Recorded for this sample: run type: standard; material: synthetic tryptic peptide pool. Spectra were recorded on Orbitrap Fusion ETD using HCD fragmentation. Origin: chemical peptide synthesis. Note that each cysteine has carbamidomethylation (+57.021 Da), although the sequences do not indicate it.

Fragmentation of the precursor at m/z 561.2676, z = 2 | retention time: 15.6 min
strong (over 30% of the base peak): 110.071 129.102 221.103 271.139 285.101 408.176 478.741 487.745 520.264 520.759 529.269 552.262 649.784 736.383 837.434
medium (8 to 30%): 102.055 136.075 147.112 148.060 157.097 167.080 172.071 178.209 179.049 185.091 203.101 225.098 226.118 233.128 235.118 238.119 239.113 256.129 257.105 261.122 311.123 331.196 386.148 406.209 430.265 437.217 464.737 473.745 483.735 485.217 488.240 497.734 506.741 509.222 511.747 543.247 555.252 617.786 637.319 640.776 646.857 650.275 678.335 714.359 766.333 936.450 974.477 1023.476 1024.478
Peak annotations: 148.060 -> y1 | 311.123 -> y2 | 408.176 -> y3 | 509.222 -> y4 | 637.319 -> y5 | 736.383 -> y6 | 837.434 -> y7 | 285.101 -> b2 | 386.148 -> b3 | 485.217 -> b4 | 714.359 -> b6 | 406.209 -> b7++ | 974.477 -> b8 | 487.745 -> b8++ | 221.103 -> b2-CH4SO | 478.741 -> b8-H2O++ | 257.105 -> a2 | 529.269 -> precursor-CH4SO++ | 552.262 -> precursor-H2O++ | 233.128 -> PY-CO internal | 239.113 -> HT internal | 261.122 -> PY internal | 430.265 -> TVKT internal | 102.055 -> E immonium | 110.071 -> H immonium | 136.075 -> Y immonium | 488.240 -> b8++ isotope
Peptide: M[Oxidation]HTVKTPYE (confidence 0.99)
PTMs: oxidation on M1
Formula: C49H76N12O16S
Calculated mass: 1120.5223 Da
Precursor mass error: -1.5 ppm
Cleavages seen: 7 of 8
Precursor neutral mass: 1120.521 Da
Peptide ends: one end was not made by the enzyme
Residues the ladder does not order: M1-H2